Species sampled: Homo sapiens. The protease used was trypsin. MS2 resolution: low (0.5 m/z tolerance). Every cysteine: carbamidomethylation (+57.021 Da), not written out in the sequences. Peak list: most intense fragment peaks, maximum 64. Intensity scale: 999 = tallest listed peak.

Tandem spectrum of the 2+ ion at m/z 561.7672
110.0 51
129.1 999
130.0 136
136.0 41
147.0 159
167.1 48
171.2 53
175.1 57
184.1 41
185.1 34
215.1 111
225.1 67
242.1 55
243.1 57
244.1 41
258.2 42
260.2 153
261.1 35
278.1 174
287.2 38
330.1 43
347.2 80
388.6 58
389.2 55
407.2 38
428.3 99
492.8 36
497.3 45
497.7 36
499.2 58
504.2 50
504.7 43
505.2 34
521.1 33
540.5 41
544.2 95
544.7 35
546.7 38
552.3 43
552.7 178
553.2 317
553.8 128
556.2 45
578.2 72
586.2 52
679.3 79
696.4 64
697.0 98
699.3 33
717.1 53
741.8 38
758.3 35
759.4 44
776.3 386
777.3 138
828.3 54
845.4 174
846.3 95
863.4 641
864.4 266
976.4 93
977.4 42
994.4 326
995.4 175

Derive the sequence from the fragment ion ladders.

A precursor at m/z 561.7672 with charge 2+ means a neutral mass of 1121.520 Da.

Reading from the C-terminal end, the y series starts at water plus a proton (19.018):
y1 147.0: +128.0 = K/Q
y2 278.1: +131.1 = M
y3 407.2: +129.1 = E
y4 521.1: +113.9 = N
y5 578.2: +57.1 = G
y6 679.3: +101.1 = T
y7 776.3: +97.0 = P
y8 863.4: +87.1 = S
y9 994.4: +131.0 = M
MH+ minus the last y ion: 128.1 = K/Q

b ions, from the N-terminus, starting at a proton (1.007):
b2 260.2: +259.2 = possibly C(+57.02) + V, or K/Q + M (order not shown)
b3 347.2: +87.0 = S
b? 845.4: +498.2 = unidentified residues
b? 976.4: +131.0 = M
Spacing between the final b ion and MH+ minus water: 128.1 = K/Q

Spectrum assigned to KMSPTGNEMK (calc. 1121.521 Da). The mass differences alone cannot distinguish K from Q.

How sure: very high
Fragment annotation: 129.1 y_1-H2O, 863.4 y_8, 776.3 y_7, 994.4 y_9, 864.4 y_8 M+1, 552.7 p-H2O^2+, 995.4 y_9 M+1, 845.4 b_8, 278.1 y_2, 147.0 y_1, 260.2 b_2, 777.3 y_7 M+1, 976.4 b_9, 347.2 b_3, 679.3 y_6, 578.2 y_5, 243.1 b_2-NH3, 242.1 b_2-H2O, 828.3 b_8-NH3, 504.2 y_4-NH3, 759.4 y_7-NH3, 330.1 b_3-NH3, 407.2 y_3, 497.7 y_9^2+, 758.3 y_7-H2O, 521.1 y_4, 699.3 b_7-NH3